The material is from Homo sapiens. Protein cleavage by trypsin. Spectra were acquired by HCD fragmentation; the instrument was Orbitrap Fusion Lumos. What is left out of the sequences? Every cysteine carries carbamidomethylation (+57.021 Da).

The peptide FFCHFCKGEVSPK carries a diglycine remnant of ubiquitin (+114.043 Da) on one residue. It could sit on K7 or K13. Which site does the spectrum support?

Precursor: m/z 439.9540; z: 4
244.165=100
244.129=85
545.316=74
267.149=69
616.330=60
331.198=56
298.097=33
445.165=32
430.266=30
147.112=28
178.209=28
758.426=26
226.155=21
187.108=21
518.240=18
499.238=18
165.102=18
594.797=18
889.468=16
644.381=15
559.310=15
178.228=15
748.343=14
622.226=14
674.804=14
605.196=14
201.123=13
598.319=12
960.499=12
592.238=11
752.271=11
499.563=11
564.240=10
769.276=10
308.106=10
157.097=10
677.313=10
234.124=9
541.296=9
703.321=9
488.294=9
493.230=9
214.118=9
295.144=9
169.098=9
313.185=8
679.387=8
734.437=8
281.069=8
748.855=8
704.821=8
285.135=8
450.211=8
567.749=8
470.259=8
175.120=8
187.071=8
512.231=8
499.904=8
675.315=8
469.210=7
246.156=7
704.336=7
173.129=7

Site: K7. Peptide: FFCHFCK[+114.0429]GEVSPK. The site that agrees with y2 at 244.165, y3 at 331.198 and y6 at 616.330 is K7 and not K13.

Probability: 99%
Peak assignments: 147.112 (y1 +K) | 244.165 (y2 +P) | 331.198 (y3 +S) | 430.266 (y4 +V) | 559.310 (y5 +E) | 616.330 (y6 +G) | 295.144 (b2 +FF) | 592.238 (b4 +CH) | 226.155 (y2-H2O) | 313.185 (y3-H2O) | 157.097 (y3-H2O++) | 541.296 (y5-H2O) | 598.319 (y6-H2O) | 267.149 (a2) | 564.240 (a4) | 445.165 (internal FCH) | 605.196 (internal CHFC)